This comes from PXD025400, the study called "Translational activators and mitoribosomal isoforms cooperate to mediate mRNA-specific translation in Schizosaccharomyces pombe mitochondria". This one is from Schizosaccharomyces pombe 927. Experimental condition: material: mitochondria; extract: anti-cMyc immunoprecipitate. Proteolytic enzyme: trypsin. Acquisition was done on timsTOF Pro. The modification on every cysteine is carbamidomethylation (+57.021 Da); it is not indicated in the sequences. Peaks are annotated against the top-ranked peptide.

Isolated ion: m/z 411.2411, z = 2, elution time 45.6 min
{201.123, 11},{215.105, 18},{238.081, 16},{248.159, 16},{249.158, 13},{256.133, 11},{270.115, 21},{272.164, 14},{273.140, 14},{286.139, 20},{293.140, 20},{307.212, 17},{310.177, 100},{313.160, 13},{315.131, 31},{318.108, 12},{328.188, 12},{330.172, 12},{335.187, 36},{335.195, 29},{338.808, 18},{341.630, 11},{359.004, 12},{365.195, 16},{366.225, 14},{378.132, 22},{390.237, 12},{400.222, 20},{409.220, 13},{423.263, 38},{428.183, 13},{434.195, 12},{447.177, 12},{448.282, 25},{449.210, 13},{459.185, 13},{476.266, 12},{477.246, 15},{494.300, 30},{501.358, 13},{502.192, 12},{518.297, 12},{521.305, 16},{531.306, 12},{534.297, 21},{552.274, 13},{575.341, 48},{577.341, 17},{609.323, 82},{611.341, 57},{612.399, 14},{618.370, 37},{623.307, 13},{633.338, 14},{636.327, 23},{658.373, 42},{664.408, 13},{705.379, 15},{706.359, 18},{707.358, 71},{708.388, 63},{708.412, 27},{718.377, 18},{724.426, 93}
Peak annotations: 310.177 = y2 +YK | 423.263 = y3 +I | 494.300 = y4 +A | 609.323 = y5 +D | 708.388 = y6 +V | 328.188 = b3 +IVD | 286.139 = int(VDA)
First choice: IVDAIYK
ID confidence: 98%
Lower-ranked matches: nothing close
Mods: none; Bond coverage: 5 of 6; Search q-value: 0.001; Protein match: Calcium-binding protein NCS-1 (ncs1, Q09711); Residues: 124-130; Observed mass: 820.468 Da; Residues whose order the peaks leave open: Y6-K7